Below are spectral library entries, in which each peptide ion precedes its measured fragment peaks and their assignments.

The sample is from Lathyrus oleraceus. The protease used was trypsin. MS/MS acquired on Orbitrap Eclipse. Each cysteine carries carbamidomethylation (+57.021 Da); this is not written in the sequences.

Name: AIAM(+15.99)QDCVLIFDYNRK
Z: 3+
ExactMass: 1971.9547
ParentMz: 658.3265
productMz: [120.080,129.102,136.075,138.055,147.112,157.133,175.119,181.498,185.128,219.080,221.128,227.103,244.093,256.166,288.204,347.138,391.130,421.713,478.255,486.164,492.294,535.800,536.298,573.277,575.617,580.321,591.364,601.314,640.303,664.340,695.349,714.326,721.859,776.881,777.380,785.891,806.313,825.388,827.406,834.343,841.395,842.417,843.433,845.494,854.412,859.410,860.458,861.474,862.927,886.418,894.927,905.387,934.520,955.500,973.541,1067.495,1068.586,1069.572,1071.583,1088.594,1103.578,1167.649,1327.697,1442.721]
y: [0.120,0.048,0.151,0.138,0.056,0.584,0.086,0.152,0.165,0.055,0.052,0.070,0.060,0.063,0.094,0.070,0.052,0.115,0.089,0.056,0.081,0.048,0.164,0.049,0.065,0.249,0.051,0.050,0.055,0.090,0.332,0.097,0.141,0.114,0.217,0.310,0.076,0.055,0.128,0.070,0.069,1.000,0.053,0.076,0.059,0.170,0.058,0.075,0.301,0.076,0.556,0.098,0.112,0.556,0.080,0.059,0.434,0.056,0.091,0.052,0.070,0.105,0.103,0.102]
ann: ["imm(F)","y1-H2O","imm(Y)",null,"y1","a2",null,null,"b2","internal AM(+15.99)",null,null,"internal QD","b3",null,"internal AM(+15.99)Q","internal M(+15.99)QD","y6^2+","y7^2+",null,null,null,null,"y13^3+",null,"y4",null,null,null,"y10^2+","y5",null,"y11^2+","y12-H2O^2+","y12-NH3^2+","y12^2+","b7","y6-NH3","y13-CH4SO^2+",null,"b8-CH4SO","y6",null,null,null,"y13^2+",null,null,"y14-CH4SO^2+","y14-NH3^2+","y14^2+","b8",null,"y7",null,null,"y8",null,null,null,null,"y9","y10","y11"]
Confidence: confident, 99%

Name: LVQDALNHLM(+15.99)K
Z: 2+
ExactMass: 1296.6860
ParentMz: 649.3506
productMz: [101.071,110.071,120.081,129.102,136.075,147.112,158.092,175.119,183.113,185.165,186.087,201.123,213.160,228.133,244.093,249.159,262.151,274.187,290.115,294.149,299.169,336.119,376.151,407.231,502.267,502.761,534.268,534.763,543.276,544.288,563.330,570.767,573.786,605.782,606.276,617.353,624.297,624.806,631.316,632.304,656.306,656.802,658.319,660.329,692.329,696.301,707.421,717.346,749.351,771.415,775.366,778.451,823.878,842.452,893.478,917.448,922.431,957.482,1004.520,1021.542,1068.508,1075.523,1076.508,1085.533]
y: [0.059,0.066,0.089,0.107,0.742,0.080,0.108,0.201,0.055,0.407,0.106,0.079,0.101,0.071,0.057,0.071,0.170,1.000,0.062,0.108,0.064,0.152,0.054,0.058,0.118,0.112,0.160,0.181,0.113,0.080,0.054,0.060,0.052,0.062,0.096,0.052,0.050,0.051,0.048,0.136,0.077,0.108,0.153,0.064,0.058,0.054,0.073,0.063,0.093,0.056,0.071,0.078,0.092,0.119,0.129,0.057,0.059,0.232,0.126,0.108,0.132,0.078,0.073,0.152]
ann: ["imm(Q)","imm(H)",null,"y1-H2O",null,"y1",null,null,null,"a2",null,null,"b2",null,null,null,null,null,null,"y2","internal ALN",null,null,"y3",null,null,"y9-H2O^2+","y9-NH3^2+","y9^2+","y4",null,null,null,null,null,"prec-CH4SO^2+",null,null,null,null,null,null,null,null,null,null,"y6-CH4SO",null,null,"y6",null,"y7-CH4SO",null,"y7","y8-CH4SO",null,null,"y8",null,"y9-CH4SO","y9-NH3",null,null,"y9"]
Confidence: confident, 99%

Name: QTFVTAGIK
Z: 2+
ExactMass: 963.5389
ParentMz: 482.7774
productMz: [84.044,84.080,86.096,101.071,120.080,129.102,130.086,136.075,140.070,143.118,147.112,184.108,185.092,185.165,194.092,201.123,202.118,212.103,213.086,219.149,221.128,230.113,247.144,260.197,306.661,314.150,315.203,317.218,329.182,341.160,342.145,343.198,348.191,359.171,364.151,377.183,388.255,414.271,430.246,431.228,458.240,464.767,471.294,473.772,476.251,489.303,541.277,542.261,552.325,559.287,560.272,570.361,588.371,612.315,630.323,669.334,687.346,735.439,751.396,752.401,772.434,800.428,818.464,836.487]
y: [0.141,0.112,0.230,0.067,0.800,0.196,0.217,0.025,0.192,0.036,0.340,0.198,0.196,0.150,0.042,0.036,0.063,0.184,0.050,0.188,0.041,0.203,0.042,0.077,0.027,0.124,0.093,0.223,0.043,0.047,0.092,0.053,0.026,0.073,0.035,0.029,0.292,0.033,0.034,0.053,0.090,0.159,0.026,0.829,0.057,1.000,0.060,0.046,0.031,0.050,0.028,0.033,0.561,0.036,0.036,0.058,0.347,0.542,0.047,0.119,0.043,0.051,0.027,0.107]
ann: ["imm(Q-NH3)","imm(K-NH3)","imm(L/I)","a1","imm(F)","y1-H2O","y1-NH3",null,null,null,"y1",null,null,null,null,"internal VT","a2","b2-H2O","b2-NH3","internal FV-CO",null,"b2","internal FV","y2",null,null,null,"y3","internal VTAG",null,null,"internal TAGI","internal TFV","b3-H2O",null,"b3","y4",null,null,null,"b4-H2O",null,"y5-H2O","prec-H2O^2+","b4","y5",null,null,null,"b5-H2O","b5-NH3","y6-H2O","y6",null,"b6-H2O",null,"b7-H2O","y7",null,null,null,"b8-H2O",null,"y8"]
Confidence: confident, 99%

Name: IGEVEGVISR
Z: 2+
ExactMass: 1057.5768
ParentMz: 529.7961
productMz: [84.044,84.081,86.096,102.055,120.081,129.102,136.075,141.066,143.118,147.113,159.076,171.113,175.119,183.113,185.165,187.071,200.139,201.123,211.108,213.160,229.119,240.135,245.125,258.145,262.151,272.161,276.135,286.140,300.156,333.189,353.219,357.216,358.211,371.229,375.236,380.223,384.177,397.173,399.225,415.184,429.201,444.219,468.244,474.305,519.252,571.274,588.314,634.279,642.358,660.368,701.392,702.396,719.382,747.365,759.436,783.384,813.466,815.480,831.474,846.432,870.469,888.478,927.489,945.500]
y: [0.067,0.040,0.602,0.106,0.077,0.041,0.027,0.016,0.089,0.022,0.029,0.273,0.094,0.090,0.099,0.119,0.077,0.092,0.027,0.052,0.080,0.031,0.022,0.020,0.097,0.052,0.018,0.142,0.402,0.036,0.028,0.018,0.021,0.094,0.183,0.021,0.016,0.032,0.061,0.041,0.017,0.018,0.016,0.063,0.026,0.019,0.018,0.051,0.090,1.000,0.022,0.040,0.038,0.062,0.590,0.032,0.049,0.017,0.042,0.094,0.034,0.223,0.051,0.851]
ann: ["imm(E-H2O)",null,"imm(L/I)","imm(E)",null,null,null,null,"a2",null,"internal GE-CO","b2","y1","internal IS-H2O","internal VI-CO","internal GE",null,"internal IS","internal EV-H2O","internal VI","internal EV",null,"y2-NH3",null,"y2","a3",null,"internal GEV","b3",null,null,"internal GVIS","y3-NH3","a4","y3","y7^2+",null,null,"b4","internal GEVE",null,null,null,"y4",null,null,null,null,"y6-H2O","y6",null,null,null,null,"y7",null,null,null,null,null,"y8-H2O","y8","y9-H2O","y9"]
Confidence: confident, 99%